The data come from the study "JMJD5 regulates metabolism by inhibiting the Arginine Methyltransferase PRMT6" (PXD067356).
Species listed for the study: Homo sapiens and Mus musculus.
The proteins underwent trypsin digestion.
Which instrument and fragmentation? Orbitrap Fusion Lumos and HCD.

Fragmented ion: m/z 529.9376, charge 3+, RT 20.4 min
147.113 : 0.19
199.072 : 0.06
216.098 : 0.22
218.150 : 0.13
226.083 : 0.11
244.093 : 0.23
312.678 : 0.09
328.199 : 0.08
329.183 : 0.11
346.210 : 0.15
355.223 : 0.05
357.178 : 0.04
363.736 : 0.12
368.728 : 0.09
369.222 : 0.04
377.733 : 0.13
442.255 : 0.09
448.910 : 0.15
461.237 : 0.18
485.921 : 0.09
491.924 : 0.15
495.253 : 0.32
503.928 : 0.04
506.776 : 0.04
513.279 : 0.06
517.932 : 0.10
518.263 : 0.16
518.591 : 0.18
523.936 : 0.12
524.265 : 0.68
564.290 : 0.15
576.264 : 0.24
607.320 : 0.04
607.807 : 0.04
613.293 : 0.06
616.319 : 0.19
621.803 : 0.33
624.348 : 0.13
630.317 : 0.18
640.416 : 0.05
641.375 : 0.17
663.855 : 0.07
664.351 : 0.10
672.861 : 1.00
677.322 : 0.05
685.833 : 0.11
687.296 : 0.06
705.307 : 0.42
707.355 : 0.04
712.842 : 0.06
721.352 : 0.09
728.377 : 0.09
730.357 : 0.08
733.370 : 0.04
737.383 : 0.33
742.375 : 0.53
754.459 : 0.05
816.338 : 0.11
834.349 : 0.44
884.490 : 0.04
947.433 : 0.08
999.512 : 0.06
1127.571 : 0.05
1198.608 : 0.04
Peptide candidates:
  NEIRKLEEDDQAK 0.99
Formula: C65H110N20O26; Mass error: +0.6 ppm; Share of listed intensity explained: 78%; Bond coverage: 12 of 12; Organism: Homo sapiens; Measured neutral mass: 1586.791 Da; Order not fixed by the main ion series: none
Fragment matches: y1+ 147.113, a2+ 216.098, y2+ 218.150, b2-H2O+ 226.083, b2+ 244.093, b5-NH3++ 312.678, y3-H2O+ 328.199, a3+ 329.183, y3+ 346.210, b3+ 357.178, b6-H2O++ 368.728, b6-NH3++ 369.222, b6++ 377.733, b7++ 442.255, y11+++ 448.910, y4+ 461.237, y12+++ 491.924, b8++ 506.776, b4+ 513.279, p-H2O+++ 523.936, p-NH3+++ 524.265, b9++ 564.290, y5+ 576.264, y10-H2O++ 607.320, y10-NH3++ 607.807, b10-NH3++ 613.293, y10++ 616.319, b10++ 621.803, b5-NH3+ 624.348, b5+ 641.375, y11-H2O++ 663.855, y11-NH3++ 664.351, y11++ 672.861, b11-NH3++ 677.322, b11++ 685.833, y6-H2O+ 687.296, y6+ 705.307, b12-NH3++ 712.842, b12++ 721.352, y12-H2O++ 728.377, y12++ 737.383, b6+ 754.459, y7-H2O+ 816.338, y7+ 834.349, y8+ 947.433, b9+ 1127.571